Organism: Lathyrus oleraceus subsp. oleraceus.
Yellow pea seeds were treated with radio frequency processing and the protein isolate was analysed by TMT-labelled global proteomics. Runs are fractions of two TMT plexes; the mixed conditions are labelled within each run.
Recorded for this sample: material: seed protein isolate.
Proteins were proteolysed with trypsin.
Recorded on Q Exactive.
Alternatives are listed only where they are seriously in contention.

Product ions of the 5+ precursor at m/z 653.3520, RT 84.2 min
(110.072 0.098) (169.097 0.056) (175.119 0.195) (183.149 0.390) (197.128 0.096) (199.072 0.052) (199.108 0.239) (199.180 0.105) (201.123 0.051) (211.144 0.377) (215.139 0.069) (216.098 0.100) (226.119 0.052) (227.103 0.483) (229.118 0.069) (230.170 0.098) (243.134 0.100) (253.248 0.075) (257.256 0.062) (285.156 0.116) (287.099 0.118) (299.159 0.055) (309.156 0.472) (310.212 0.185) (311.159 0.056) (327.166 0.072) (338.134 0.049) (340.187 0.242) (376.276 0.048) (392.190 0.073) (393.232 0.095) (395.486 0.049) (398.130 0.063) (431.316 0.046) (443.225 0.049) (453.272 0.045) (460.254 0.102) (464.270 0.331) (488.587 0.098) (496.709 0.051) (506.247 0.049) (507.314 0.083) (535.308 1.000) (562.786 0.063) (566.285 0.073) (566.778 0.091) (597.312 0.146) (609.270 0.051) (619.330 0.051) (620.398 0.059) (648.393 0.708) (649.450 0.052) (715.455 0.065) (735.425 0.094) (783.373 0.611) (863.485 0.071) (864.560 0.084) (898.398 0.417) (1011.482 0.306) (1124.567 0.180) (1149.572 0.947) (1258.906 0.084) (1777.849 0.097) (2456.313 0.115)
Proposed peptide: (+229.16)-YAAISQDNGLVPIVEPEILLDGEHGIDR
Reliability: high
Modified residues: a TMT 6/10/11-plex tag on the N-terminus; Precursor error: +4.7 ppm; Backbone bonds with an ion: 16 of 27; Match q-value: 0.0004; Order not shown by the fragments: D7-G9, L10-E15, P16-E17, G22-E23, G25-D27
Peak annotations:
y1 175.119
y4 460.254
y5 597.312
y5^2 299.159
y7 783.373
y7^2 392.190
y8 898.398
y9 1011.482
y9^2 506.247
y10 1124.567
y10^2 562.786
y11^2 619.330
y13^3 488.587
b1 393.232
b2 464.270
b3 535.308
b4 648.393
b5 735.425
b6 863.485
b9 1149.572
y4-NH3 443.225
a3 507.314
a4 620.398
int PI-CO 183.149
int VP 197.128
int EP-CO 199.108
int IS 201.123
int PI 211.144
int EI-CO 215.139
int SQ 216.098
int EP 227.103
int VE 229.118
int EI 243.134
int NGL 285.156
int DNG 287.099
int LVP 310.212
int PEI 340.187
int PEIL 453.272
imm(H) 110.072
intact tag 230.170